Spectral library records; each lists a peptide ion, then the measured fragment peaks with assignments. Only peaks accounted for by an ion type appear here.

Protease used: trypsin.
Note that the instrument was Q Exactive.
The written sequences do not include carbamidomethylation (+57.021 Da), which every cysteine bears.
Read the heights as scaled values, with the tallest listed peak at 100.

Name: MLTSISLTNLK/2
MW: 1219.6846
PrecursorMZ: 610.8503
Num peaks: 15
86.097 2 L/I immonium
104.053 2 M immonium
201.124 1 int SI
215.140 2 int LT
217.137 24 a(2)
245.132 9 b(2)
346.179 2 b(3)
374.241 3 y(3)
415.204 2 b(4)-H2O
475.286 12 y(4)
588.369 7 y(5)
675.403 54 y(6)
788.487 25 y(7)
875.514 33 y(8)
976.563 100 y(9)
Probability correct: 0.99

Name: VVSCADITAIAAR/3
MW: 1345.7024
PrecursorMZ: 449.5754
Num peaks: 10
171.149 10 a(2)
175.119 9 y(1)
199.144 3 b(2)
248.069 5 int SC
317.192 22 y(3)
430.275 51 y(4)
434.130 10 int SCAD
501.314 100 y(5)
602.361 57 y(6)
632.269 13 b(6)
Probability correct: 0.99

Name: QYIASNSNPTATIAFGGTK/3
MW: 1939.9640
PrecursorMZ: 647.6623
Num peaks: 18
136.075 1 Y immonium
202.083 1 int SN
264.135 4 a(2)
292.131 3 b(2)
362.203 12 y(4)
388.188 11 b(3)-NH3
405.211 5 b(3)
509.272 18 y(5)
580.311 53 y(6)
659.316 9 b(6)-H2O
693.394 16 y(7)
747.326 14 b(7)-NH3
794.440 72 y(8)
825.428 13 y(17)²⁺
860.388 24 b(8)-H2O
865.476 99 y(9)
1045.567 72 y(11)-H2O
1063.577 100 y(11)
Probability correct: 0.99